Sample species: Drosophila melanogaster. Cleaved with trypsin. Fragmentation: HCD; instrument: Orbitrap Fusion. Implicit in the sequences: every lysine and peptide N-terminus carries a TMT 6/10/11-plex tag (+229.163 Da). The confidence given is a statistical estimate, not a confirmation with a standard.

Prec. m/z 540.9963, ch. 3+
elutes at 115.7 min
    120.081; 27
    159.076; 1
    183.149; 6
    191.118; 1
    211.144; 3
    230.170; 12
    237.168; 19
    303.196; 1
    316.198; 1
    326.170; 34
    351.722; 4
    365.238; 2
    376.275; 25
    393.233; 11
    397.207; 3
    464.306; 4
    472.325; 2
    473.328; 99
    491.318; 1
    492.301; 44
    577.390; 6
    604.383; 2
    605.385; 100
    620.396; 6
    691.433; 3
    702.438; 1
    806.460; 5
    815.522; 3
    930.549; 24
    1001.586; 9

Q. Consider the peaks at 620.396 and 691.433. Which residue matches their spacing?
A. A gap of 71.037 fits alanine (A), residue mass 71.037.

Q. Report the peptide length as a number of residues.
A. 10 residues in total.

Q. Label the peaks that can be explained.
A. 376.275 (y1+ +K), 473.328 (y2+ +P), 237.168 (y2++), 620.396 (y3+ +F), 691.433 (y4+ +A), 806.460 (y5+ +D), 393.233 (b1+ +Y), 492.301 (b2+ +V), 605.385 (b3+ +I), 702.438 (b4+ +P), 815.522 (b5+ +I), 930.549 (b6+ +D), 1001.586 (b7+ +A), 365.238 (a1+), 464.306 (a2+), 577.390 (a3+), 183.149 (internal IP-CO), 211.144 (internal IP), 326.170 (internal PID), 397.207 (internal PIDA), 120.081 (imm. F), 230.170 (whole tag)

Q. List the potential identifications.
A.
  YVIPIDAFPK (0.99)

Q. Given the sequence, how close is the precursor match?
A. The mass error is -1.3 ppm, as the calculated m/z is 540.9970.

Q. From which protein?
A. Medium-chain acyl-CoA ligase ACSF2, mitochondrial (Acsf2, Q9VMR6), residues 557 to 566.